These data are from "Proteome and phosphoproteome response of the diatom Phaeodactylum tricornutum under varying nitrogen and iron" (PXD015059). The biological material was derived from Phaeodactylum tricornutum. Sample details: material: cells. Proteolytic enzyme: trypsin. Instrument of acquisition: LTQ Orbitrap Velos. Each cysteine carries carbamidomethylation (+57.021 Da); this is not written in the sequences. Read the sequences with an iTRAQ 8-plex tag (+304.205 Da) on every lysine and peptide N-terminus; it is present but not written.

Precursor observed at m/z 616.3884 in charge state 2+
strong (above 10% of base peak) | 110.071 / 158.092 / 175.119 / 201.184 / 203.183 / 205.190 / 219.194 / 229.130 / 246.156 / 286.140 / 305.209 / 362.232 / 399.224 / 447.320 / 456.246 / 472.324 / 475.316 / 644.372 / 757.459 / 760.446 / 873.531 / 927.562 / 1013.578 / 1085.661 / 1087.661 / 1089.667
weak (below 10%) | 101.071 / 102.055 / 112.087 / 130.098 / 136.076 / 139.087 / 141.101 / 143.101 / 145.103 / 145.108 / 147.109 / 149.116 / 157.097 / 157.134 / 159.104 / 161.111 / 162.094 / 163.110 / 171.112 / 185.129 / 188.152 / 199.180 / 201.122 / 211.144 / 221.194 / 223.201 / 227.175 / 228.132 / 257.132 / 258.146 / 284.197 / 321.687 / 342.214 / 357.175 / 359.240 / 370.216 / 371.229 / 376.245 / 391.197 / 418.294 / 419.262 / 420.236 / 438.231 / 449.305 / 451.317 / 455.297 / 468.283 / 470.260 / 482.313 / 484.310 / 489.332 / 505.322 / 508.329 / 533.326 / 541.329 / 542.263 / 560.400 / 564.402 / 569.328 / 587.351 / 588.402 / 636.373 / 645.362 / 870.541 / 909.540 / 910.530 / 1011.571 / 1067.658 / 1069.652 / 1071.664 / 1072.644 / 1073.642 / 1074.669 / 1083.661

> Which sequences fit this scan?
GLIGDIIAR
ID confidence: secure, 99%
Other possibilities: none close

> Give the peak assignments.
- y4, 472.324
- y1, 175.119
- b5, 760.446
- b1, 362.232
- b2, 475.316
- int IGD, 286.140
- y6, 644.372
- y7, 757.459
- a2, 447.320
- y2-NH3, 229.130
- y1-NH3, 158.092
- int LIGD, 399.224
- b6, 873.531
- y2, 246.156
- y8, 870.541
- y3, 359.240
- immonium R-NH3, 112.087
- b3, 588.402
- int IA, 185.129
- int LIG, 284.197
- y3-NH3, 342.214
- int LI-CO, 199.180
- int LI, 227.175
- int IG, 171.112
- y5, 587.351
- int IA-CO, 157.134
- y4-NH3, 455.297

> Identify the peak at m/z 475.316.
m/z 475.316 is b2: the first 2 residues (GL), charge 1+.

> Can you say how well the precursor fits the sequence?
With a calculated m/z of 616.3874, the error comes to +1.6 ppm.